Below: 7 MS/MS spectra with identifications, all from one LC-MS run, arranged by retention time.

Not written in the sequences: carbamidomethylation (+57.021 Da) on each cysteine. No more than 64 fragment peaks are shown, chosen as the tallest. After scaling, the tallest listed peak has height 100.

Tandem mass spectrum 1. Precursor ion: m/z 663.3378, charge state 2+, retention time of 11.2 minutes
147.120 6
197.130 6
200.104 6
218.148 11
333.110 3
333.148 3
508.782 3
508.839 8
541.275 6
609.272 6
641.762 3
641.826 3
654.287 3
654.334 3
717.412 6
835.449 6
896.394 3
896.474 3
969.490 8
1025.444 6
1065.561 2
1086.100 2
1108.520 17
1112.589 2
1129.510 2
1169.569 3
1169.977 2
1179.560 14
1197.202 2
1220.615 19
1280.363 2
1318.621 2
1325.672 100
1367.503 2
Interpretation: GVAEDHILTGDAK (prob. 90%)
Peaks accounted for: 218.148 is y2, 654.334 is prec-H2O++, 717.412 is y7, 969.490 is y9, 1108.520 is b11, 1169.569 is y11, 1179.560 is b12

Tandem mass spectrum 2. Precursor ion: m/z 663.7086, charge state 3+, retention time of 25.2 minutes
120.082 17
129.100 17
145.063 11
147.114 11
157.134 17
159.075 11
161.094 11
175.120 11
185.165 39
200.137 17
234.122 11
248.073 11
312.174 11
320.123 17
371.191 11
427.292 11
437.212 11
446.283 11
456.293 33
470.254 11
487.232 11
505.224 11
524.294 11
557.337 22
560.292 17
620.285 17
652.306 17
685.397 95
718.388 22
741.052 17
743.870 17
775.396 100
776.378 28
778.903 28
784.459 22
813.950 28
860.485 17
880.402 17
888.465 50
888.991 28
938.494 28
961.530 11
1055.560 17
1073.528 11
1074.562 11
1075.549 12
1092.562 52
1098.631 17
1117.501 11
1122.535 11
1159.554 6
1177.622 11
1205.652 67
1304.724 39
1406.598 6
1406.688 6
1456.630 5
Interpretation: LVELLGHESNLVQTPALR (prob. 90%)
Peaks accounted for: 175.120 is y1, 185.165 is a2, 437.212 is int(LGHE), 456.293 is y4, 557.337 is y5, 685.397 is y6, 784.459 is y7, 888.991 is y16++, 1074.562 is b10-H2O, 1075.549 is b10-NH3, 1092.562 is b10, 1098.631 is y10, 1205.652 is b11, 1304.724 is b12

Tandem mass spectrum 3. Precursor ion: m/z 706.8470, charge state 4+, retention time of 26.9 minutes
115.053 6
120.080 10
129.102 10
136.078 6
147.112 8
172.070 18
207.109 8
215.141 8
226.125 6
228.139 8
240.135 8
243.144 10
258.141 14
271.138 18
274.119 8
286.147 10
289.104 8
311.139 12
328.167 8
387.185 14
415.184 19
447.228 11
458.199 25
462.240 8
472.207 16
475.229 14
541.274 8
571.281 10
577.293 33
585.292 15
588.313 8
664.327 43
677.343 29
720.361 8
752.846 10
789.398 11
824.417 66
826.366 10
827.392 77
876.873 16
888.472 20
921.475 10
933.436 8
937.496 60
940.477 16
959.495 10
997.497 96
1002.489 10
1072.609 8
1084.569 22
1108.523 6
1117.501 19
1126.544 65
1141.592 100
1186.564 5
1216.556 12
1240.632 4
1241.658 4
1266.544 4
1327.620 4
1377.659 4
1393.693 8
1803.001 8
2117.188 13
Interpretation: AYMRPLGVALTFCQVDVEDDDKGPK (prob. 90%)
Peaks accounted for: 120.080 is immonium F, 129.102 is y1-H2O, 136.078 is immonium Y, 147.112 is y1, 207.109 is a2, 215.141 is y4++, 752.846 is y13++, 789.398 is b7, 826.366 is y14++, 876.873 is y15++, 888.472 is b8, 933.436 is y16++, 959.495 is b9, 1002.489 is y9, 1072.609 is b10, 1117.501 is y10, 1216.556 is y11, 1327.620 is y12-NH3
Likely also present: GNVGFIFTNSDLK (2+), giving 172.070 is b2, 271.138 is b3, 475.229 is b5, 588.313 is b6, 677.343 is y6, 824.417 is y7, 937.496 is y8, 1084.569 is y9, 1141.592 is y10

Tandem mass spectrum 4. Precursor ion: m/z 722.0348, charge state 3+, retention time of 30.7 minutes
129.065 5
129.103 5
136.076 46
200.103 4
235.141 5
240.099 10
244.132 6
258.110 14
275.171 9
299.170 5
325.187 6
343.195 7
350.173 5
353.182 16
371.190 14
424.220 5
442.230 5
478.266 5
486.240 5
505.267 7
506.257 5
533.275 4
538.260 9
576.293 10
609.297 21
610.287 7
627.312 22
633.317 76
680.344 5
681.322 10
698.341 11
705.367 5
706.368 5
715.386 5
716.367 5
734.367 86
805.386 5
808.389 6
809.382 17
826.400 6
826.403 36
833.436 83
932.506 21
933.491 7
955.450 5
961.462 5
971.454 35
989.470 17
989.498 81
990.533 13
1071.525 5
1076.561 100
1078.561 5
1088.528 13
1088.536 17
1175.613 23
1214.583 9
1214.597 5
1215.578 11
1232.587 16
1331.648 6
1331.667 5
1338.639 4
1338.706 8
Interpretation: EQIANAAQYVSGVVTGATEGAK (prob. 99%)
Peaks accounted for: 129.065 is int(GA), 129.103 is y1-H2O, 136.076 is immonium Y, 200.103 is int(AQ), 240.099 is b2-H2O, 244.132 is y5-H2O++, 258.110 is b2, 275.171 is y3, 299.170 is int(IAN), 343.195 is a3, 350.173 is int(YVS), 353.182 is b3-H2O, 371.190 is b3, 424.220 is b4-H2O, 442.230 is b4, 505.267 is y5, 538.260 is b5-H2O, 576.293 is y6, 609.297 is b6-H2O, 610.287 is b6-NH3, 627.312 is b6, 633.317 is y7, 680.344 is b7-H2O, 681.322 is b7-NH3, 698.341 is b7, 716.367 is prec-NH3+++, 734.367 is y8, 808.389 is b8-H2O, 809.382 is b8-NH3, 826.403 is b8, 833.436 is y9, 932.506 is y10, 971.454 is b9-H2O, 989.470 is b9, 1071.525 is b10-NH3, 1076.561 is y12, 1088.536 is b10, 1175.613 is y13, 1214.583 is b12-H2O, 1215.578 is b12-NH3, 1232.587 is b12, 1331.667 is b13, 1338.706 is y14

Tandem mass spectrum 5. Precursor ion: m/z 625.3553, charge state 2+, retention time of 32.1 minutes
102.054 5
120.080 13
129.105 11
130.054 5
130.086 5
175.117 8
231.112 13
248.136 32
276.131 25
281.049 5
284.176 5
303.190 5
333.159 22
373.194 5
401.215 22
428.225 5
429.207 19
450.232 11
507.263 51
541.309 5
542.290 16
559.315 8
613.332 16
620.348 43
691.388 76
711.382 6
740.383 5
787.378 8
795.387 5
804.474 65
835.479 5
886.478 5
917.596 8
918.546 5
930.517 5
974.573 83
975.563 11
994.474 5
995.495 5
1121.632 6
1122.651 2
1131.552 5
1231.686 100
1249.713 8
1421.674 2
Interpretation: QFGLLAIGFQR (prob. 99%)
Peaks accounted for: 120.080 is immonium F, 175.117 is y1, 248.136 is a2, 276.131 is b2, 333.159 is b3, 428.225 is b4-H2O, 429.207 is b4-NH3, 507.263 is y4, 541.309 is b5-H2O, 542.290 is b5-NH3, 559.315 is b5, 613.332 is b6-NH3, 620.348 is y5, 691.388 is y6, 804.474 is y7, 930.517 is b9-NH3, 974.573 is y9, 1121.632 is y10

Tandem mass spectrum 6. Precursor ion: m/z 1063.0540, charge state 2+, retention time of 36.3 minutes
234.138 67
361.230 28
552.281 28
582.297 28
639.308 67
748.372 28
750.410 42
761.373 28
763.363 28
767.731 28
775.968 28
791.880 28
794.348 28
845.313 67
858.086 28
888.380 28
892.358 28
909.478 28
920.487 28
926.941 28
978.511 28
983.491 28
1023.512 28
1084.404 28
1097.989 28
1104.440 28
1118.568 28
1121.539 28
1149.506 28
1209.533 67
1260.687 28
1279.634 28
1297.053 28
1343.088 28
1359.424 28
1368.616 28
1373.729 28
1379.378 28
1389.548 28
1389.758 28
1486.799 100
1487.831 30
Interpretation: IFQYSPELDSVLLADVTSK (prob. 90%)
Peaks accounted for: 361.230 is a3, 552.281 is b4, 639.308 is b5, 978.511 is b8, 1260.687 is y12, 1279.634 is b11, 1389.758 is y13, 1486.799 is y14

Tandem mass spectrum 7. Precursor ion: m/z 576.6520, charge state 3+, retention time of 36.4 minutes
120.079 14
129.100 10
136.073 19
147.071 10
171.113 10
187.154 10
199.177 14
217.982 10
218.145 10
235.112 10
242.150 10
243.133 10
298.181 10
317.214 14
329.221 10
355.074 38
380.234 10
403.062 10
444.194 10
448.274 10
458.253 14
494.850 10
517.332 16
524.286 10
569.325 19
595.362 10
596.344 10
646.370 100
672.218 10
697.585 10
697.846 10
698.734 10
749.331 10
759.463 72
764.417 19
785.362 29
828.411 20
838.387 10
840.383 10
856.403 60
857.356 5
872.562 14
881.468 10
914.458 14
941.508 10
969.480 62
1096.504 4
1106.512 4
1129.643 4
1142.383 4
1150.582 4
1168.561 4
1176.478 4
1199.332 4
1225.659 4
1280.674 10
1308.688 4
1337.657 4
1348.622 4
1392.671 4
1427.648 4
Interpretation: SPITAEEGALIESLVAK (prob. 99%)
Peaks accounted for: 129.100 is y1-H2O, 171.113 is int(VA), 242.150 is int(GAL), 243.133 is int(IE), 298.181 is b3, 317.214 is y3, 380.234 is y7++, 517.332 is y5, 646.370 is y6, 759.463 is y7, 785.362 is b8, 828.411 is a9, 838.387 is b9-H2O, 856.403 is b9, 872.562 is y8, 969.480 is b10, 1129.643 is y11

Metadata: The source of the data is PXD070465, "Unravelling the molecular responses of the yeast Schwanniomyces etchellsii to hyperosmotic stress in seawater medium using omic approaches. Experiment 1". Schwanniomyces etchellsii was grown in freshwater-based (YPD) or seawater-based (SW-YPD) medium and sampled at different growth stages. Proteomes were compared to find molecular features behind its halotolerance. Recorded for this sample: organism: Schwanniomyces etchellsii; strain: CECT 11406; material: yeast cells. The protein sample was treated with trypsin for digestion. Acquisition instrument: TripleTOF 6600+.